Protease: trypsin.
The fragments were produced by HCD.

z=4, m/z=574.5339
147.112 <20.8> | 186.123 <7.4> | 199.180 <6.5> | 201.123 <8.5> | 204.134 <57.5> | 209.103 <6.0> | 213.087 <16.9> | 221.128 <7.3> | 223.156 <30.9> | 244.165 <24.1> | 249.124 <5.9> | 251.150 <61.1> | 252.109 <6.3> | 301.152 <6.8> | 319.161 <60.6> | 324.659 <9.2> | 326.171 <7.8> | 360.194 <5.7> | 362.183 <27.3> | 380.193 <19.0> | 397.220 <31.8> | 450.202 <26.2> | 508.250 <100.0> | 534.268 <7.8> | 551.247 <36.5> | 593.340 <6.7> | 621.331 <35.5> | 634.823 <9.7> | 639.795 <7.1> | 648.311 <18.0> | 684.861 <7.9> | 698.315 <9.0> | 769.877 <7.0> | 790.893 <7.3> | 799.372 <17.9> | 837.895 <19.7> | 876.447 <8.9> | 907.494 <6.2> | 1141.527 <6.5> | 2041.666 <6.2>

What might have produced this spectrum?
* HLEQLPDLAHNVETFTMDGK, 99%

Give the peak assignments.
147.112 [y1], 186.123 [y2-H2O], 204.134 [y2], 209.103 [internal-AH], 213.087 [internal-PD], 221.128 [internal-TF-CO], 223.156 [a2], 249.124 [internal-TF], 251.150 [b2], 252.109 [internal-HN], 301.152 [y3-H2O], 319.161 [y3], 326.171 [internal-LPD], 362.183 [b3-H2O], 380.193 [b3], 450.202 [y4], 508.250 [b4], 534.268 [internal-PDLAH], 551.247 [y5], 593.340 [a5], 621.331 [b5], 634.823 [b11++], 639.795 [y11++], 648.311 [internal-PDLAHN], 698.315 [y6], 790.893 [b14-NH3++], 799.372 [y7], 837.895 [y15++], 1141.527 [y10]

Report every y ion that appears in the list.
y1, y2, y3, y4, y5, y6, y7, y10, y11 and y15.